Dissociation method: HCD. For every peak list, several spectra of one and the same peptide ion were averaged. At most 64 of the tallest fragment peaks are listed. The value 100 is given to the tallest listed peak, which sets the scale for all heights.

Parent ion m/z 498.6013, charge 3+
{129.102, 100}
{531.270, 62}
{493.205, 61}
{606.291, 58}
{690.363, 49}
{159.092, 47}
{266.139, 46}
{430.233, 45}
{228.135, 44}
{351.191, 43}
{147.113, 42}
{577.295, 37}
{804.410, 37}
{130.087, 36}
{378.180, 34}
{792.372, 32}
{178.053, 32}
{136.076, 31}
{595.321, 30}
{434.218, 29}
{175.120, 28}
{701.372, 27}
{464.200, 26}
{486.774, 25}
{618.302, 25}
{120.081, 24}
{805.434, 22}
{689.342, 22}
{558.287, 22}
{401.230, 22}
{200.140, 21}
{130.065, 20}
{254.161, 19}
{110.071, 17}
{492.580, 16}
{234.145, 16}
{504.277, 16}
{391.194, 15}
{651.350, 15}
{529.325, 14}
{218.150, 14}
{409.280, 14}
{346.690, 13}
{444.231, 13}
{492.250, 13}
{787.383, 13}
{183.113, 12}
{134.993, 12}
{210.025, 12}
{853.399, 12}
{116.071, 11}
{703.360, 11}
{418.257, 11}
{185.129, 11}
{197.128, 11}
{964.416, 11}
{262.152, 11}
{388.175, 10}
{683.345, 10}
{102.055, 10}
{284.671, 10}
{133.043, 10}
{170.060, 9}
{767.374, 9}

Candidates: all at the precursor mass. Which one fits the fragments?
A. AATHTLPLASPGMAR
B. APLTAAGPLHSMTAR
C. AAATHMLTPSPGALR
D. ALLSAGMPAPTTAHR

The answer is A.

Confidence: 99%
Fragment assignments: 110.07 [H immonium]; 175.12 [y1]; 266.14 [y5(2+)]; 346.69 [b7(2+)]; 434.22 [y4]; 531.27 [y5]; 595.32 [b6]; 618.30 [y6]; 689.34 [y7]; 703.36 [y14-NH3(2+)]